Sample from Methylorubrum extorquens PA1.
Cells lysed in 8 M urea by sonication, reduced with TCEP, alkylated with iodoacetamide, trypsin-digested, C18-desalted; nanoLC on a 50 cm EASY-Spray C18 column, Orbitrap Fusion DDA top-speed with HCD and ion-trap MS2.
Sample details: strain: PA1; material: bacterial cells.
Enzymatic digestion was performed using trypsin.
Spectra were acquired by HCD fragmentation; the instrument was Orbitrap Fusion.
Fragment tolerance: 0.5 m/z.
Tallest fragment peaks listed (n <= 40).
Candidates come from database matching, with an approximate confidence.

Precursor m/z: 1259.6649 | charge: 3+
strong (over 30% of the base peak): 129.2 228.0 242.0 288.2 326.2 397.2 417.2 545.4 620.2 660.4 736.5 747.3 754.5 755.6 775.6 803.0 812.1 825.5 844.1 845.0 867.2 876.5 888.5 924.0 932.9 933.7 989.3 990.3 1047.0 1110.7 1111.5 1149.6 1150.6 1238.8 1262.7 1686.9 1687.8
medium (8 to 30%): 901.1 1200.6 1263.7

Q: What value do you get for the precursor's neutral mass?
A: Neutral mass = 3 × (m/z − 1.00728) = 3775.973 Da.

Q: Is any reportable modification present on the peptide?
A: Yes, it is modified: carbamidomethylation on C28.

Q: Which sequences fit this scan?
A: KTGPGLVTAGDIGAVGDIQILNPDLVIC(cam)TLDDGAEIR, probability 99%

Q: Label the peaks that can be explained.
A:
ion	m/z
y_15²⁺	844.1
b_17²⁺	755.6
b_19²⁺	876.5
b_20²⁺	932.9
y_10	1149.6
y_5	545.4
y_11	1262.7
y_8	888.5
y_6	660.4
y_2	288.2
b_21²⁺	989.3
b_14²⁺	620.2
b_19-H2O²⁺	867.2
y_3	417.2
b_8	754.5
y_15 isotope	1687.8
b_12	1110.7
b_14	1238.8
y_15	1686.9
b_18-H2O²⁺	803.0
b_18²⁺	812.1
b_9	825.5
b_8-H2O	736.5
y_7	775.6
y_11 isotope	1263.7
y_16²⁺	901.1
b_25-NH3²⁺	1200.6

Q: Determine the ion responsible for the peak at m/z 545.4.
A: The m/z 545.4 peak is y_5, meaning the last 5 residues (GAEIR), charge 1+.

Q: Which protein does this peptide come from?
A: DNA-directed RNA polymerase subunit alpha (rpoA, B7L0S5), residues 108 to 144.

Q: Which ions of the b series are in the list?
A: b8, b9, b12, b14, b17, b18, b19, b20 and b21.